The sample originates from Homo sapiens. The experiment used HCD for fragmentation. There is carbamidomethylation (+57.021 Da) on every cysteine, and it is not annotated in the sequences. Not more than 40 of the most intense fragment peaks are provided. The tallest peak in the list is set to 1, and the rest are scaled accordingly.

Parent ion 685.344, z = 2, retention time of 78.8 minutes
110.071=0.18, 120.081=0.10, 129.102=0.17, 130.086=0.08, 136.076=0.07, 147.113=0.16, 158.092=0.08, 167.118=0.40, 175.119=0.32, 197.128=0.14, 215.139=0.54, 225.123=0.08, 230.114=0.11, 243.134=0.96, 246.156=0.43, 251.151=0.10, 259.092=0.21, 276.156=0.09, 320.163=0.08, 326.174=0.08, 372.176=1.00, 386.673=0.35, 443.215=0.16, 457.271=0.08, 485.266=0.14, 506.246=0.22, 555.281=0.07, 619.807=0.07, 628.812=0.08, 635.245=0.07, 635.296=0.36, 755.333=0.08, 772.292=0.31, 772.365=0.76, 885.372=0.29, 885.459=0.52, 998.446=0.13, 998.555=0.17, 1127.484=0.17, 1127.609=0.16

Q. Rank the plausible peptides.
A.
* LEEILHEMEAR (secure, 99%)

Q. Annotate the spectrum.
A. b3 372.176, b2 243.134, a2 215.139, y2 246.156, y6 2+ 386.673, y1 175.119, int(EE) 259.092, immonium H 110.071, y7 2+ 443.215, int(LH) 251.151, b2-H2O 225.123, y1-NH3 158.092

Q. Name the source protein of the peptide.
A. Myosin-11 (MYH11, P35749), residues 920 to 930.

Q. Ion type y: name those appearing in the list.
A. y1, y2, y6 and y7.